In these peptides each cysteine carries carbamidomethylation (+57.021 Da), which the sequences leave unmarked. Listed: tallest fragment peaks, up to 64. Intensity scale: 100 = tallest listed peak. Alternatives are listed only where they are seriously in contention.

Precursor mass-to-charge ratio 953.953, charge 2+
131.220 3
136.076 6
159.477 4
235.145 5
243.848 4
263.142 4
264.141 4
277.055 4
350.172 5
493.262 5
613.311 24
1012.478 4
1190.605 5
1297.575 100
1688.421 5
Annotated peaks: y_5+ = 613.31, y_11+ = 1297.58, b_2+ +YV = 263.14, b_3+ +S = 350.17, a_2+ = 235.15, Y immonium = 136.08
Best candidate: YVSFLPENTQDGAFYR
Estimated probability: 0.90
Formula: C88H123N21O27 | Backbone bonds with an ion: 4 of 15 | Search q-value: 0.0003 | Stretches of unproven order: Y1-V2, F4-L5, P6-D11, G12-R16

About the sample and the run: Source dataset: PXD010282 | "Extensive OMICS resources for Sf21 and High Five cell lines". Species in the dataset: Spodoptera frugiperda and Trichoplusia ni. Recorded for this sample: strain: High Five; material: cells; extract: tryptic peptides, high pH reversed-phase prefractionated; method: MaxQuant Andromeda peak list, HCD FTMS. Digestion was done with trypsin. Fragment m/z values are singly charged equivalents where a charge could be assigned, and as recorded otherwise.